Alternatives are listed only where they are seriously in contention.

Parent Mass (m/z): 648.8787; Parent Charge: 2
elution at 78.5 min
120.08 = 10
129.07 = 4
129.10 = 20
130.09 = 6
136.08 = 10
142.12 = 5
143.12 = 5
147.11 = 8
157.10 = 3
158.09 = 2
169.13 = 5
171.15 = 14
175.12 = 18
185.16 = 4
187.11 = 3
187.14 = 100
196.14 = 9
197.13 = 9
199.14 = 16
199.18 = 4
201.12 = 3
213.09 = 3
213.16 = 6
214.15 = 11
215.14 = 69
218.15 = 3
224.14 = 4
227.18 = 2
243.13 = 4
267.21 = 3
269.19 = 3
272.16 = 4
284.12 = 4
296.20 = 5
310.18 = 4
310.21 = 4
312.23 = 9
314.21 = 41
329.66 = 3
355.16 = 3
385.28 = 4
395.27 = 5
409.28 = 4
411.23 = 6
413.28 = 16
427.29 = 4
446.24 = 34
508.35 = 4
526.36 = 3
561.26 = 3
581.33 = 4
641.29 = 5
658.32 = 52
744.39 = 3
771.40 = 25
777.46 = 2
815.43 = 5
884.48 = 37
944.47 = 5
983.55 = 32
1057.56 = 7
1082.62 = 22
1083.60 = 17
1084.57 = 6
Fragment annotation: [(175.12, "y1"), (446.24, "y4"), (561.26, "y5"), (658.32, "y6"), (329.66, "y6^2"), (771.40, "y7"), (884.48, "y8"), (983.55, "y9"), (1082.62, "y10"), (215.14, "b2"), (314.21, "b3"), (413.28, "b4"), (526.36, "b5"), (158.09, "y1-NH3"), (641.29, "y6-NH3"), (197.13, "b2-H2O"), (296.20, "b3-H2O"), (395.27, "b4-H2O"), (508.35, "b5-H2O"), (187.14, "a2"), (385.28, "a4"), (171.15, "int VV-CO"), (185.16, "int IV-CO"), (199.14, "int VV"), (199.18, "int IL-CO"), (213.09, "int PD"), (213.16, "int IV"), (227.18, "int IL"), (284.12, "int PDA"), (312.23, "int IVV"), (355.16, "int PDAA")]
Top hit: TIVVILPDAAER
Chance of being right: 0.99
Modified residues: none
Theoretical neutral mass: 1295.7449 Da
Precursor mass error: -1.6 ppm
Matched intensity: 74%
Backbone bonds with an ion: 8 of 11
Observed mass: 1295.743 Da
Stretches of unproven order: T1-I2, A9-E11

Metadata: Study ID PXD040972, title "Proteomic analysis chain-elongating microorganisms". Recorded for this sample: organism: Clostridium kluyveri-dominated enrichment culture; material: cell pellet; medium: mineral medium. Proteolysis: trypsin. Instrument: Q Exactive; fragmentation: HCD.